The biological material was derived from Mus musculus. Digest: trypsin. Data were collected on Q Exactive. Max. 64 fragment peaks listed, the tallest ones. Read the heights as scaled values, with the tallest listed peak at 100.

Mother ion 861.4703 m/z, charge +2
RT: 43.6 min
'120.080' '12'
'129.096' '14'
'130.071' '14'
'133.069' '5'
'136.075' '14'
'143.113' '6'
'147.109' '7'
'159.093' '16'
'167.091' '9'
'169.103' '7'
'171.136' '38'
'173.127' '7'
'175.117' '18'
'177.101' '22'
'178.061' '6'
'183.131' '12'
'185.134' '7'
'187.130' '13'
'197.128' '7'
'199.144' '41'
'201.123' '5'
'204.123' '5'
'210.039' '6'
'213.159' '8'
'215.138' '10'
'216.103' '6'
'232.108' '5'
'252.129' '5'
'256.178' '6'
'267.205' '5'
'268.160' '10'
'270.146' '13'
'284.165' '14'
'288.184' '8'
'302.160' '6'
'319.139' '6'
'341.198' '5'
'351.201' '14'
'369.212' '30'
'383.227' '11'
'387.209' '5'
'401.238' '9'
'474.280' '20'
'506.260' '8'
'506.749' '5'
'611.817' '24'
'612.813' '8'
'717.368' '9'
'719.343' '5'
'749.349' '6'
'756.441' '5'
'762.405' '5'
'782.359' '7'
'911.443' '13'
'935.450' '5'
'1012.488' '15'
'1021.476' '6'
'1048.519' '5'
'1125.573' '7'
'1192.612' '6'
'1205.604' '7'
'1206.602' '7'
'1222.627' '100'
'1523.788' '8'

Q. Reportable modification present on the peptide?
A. Yes. Mods: carbamidomethylation on H9.

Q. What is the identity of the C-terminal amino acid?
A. Arginine (R).

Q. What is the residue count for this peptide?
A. Peptide length = 14 residues.

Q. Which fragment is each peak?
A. 1222.627 y_9, 199.144 b_2, 369.212 b_4-18, 611.817 y_9(2+), 474.280 y_3, 175.117 y_1, 159.093 immonium W, 1012.488 y_7, 911.443 y_6, 215.138 internal TL, 401.238 internal VSTL, 717.368 y_5, 1523.788 y_12, 1206.602 y_9-17 isotope, 1205.604 y_9-17, 1125.573 y_8, 197.128 internal TL-18, 749.349 internal PITH[Carbamidomethyl]QD, 506.749 y_7(2+), 762.405 y_12(2+)

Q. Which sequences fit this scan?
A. VVSTLPITH[Carbamidomethyl]QDWLR, 85%; VVSTLPITHQD[Carbamidomethyl]WLR, 5%

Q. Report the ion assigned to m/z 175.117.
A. mz=175.117; ion=y_1; description=the last residue (R), charge 1+

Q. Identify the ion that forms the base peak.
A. m/z 1222.627: y_9, the last 9 residues (PITHQDWLR), charge 1+.

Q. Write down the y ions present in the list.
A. y1, y3, y5, y6, y7, y8, y9 and y12.